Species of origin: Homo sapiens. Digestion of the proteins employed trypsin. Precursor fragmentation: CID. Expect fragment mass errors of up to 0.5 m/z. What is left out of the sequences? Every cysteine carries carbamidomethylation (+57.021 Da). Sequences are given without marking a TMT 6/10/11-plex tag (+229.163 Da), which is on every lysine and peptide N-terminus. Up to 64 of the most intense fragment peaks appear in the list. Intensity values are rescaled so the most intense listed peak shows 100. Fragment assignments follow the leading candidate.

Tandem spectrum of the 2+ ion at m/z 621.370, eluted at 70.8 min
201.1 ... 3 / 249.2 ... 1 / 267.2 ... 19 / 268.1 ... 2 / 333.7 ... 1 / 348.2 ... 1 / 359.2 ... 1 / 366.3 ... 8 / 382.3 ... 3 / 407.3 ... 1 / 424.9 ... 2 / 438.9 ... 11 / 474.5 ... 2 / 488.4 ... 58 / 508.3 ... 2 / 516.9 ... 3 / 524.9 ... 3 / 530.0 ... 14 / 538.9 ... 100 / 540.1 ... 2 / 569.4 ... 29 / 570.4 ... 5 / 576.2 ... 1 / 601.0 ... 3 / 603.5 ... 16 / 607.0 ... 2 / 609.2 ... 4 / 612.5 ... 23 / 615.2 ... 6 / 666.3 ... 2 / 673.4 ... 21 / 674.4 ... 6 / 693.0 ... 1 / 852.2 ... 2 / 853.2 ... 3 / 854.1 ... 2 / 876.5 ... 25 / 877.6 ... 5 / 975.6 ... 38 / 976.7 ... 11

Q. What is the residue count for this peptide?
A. Residue count: 9.

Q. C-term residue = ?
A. The residue is phenylalanine (F).

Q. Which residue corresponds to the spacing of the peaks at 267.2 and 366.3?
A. The gap is 99.1, which matches valine (V), residue mass 99.1.

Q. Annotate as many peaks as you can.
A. b7 975.6 | b3 569.4 | b6 876.5 | precursor-H2O^2 612.5 | y6 673.4 | y2 267.2 | b7 iso1 976.7 | y3 366.3 | y6 iso1 674.4 | b6 iso1 877.6 | b3 iso1 570.4 | b1 359.2

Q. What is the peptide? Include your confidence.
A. EPLPPIVTF
Posterior probability: 0.99
Close rivals: none in contention

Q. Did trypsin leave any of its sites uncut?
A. It has none.

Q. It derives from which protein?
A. Neurogenic locus notch homolog protein 2 (NOTCH2, Q04721), residues 2299 to 2307.